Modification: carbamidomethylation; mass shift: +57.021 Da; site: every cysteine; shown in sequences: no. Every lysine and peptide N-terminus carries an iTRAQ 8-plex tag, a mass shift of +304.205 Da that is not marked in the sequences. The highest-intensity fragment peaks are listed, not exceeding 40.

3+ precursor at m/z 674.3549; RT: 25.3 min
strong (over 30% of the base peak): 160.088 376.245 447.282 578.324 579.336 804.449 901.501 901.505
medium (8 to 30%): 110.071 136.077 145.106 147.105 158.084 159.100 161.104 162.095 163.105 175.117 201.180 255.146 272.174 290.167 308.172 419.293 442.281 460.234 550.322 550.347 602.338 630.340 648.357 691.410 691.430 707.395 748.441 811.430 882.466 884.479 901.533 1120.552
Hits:
1) AAMLGQEDPPQHGLPR: 99%
Chemical formula: C80[13C]7H141N26[15N]O26S
Monoisotopic mass: 2020.0467 Da
Error: -1.9 ppm
Intensity explained: 68%
Bond coverage: 12 of 15
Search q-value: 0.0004
Protein match: Fatty acid synthase (Fasn, P19096)
Order taken from the database: Q6-D8, G13-L14
Fragment ions: 901.50 [y8+], 447.28 [b2+], 804.45 [y7+], 579.34 [y5+], 578.32 [b3+], 376.25 [b1+], 442.28 [y4+], 691.41 [b4+], 1120.55 [b8+], 272.17 [y2+], 707.40 [y6+], 110.07 [immonium H], 419.29 [a2+], 884.48 [y8-NH3+], 290.17 [y5++], 175.12 [y1+], 748.44 [b5+], 255.15 [y2-NH3+], 308.17 [internal HGL], 550.32 [a3+]

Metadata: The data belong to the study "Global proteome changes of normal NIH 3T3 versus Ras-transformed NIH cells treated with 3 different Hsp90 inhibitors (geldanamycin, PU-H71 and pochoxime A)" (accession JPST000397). The sample was obtained from Mus musculus. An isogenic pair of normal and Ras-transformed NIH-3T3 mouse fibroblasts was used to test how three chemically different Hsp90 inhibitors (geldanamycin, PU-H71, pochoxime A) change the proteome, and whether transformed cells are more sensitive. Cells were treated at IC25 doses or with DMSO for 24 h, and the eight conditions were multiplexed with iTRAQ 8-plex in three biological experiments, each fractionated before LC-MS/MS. Experimental condition: material: cultured fibroblast cells; time: 24 h treatment; medium: DMEM with 10% fetal bovine serum; mixed in run: normal NIH-3T3 and Ras-transformed NIH-3T3 cells treated with vehicle (DMSO), geldanamycin, PU-H71 or pochoxime A. Digestion was done with trypsin. Instrument for these spectra: TripleTOF 5600.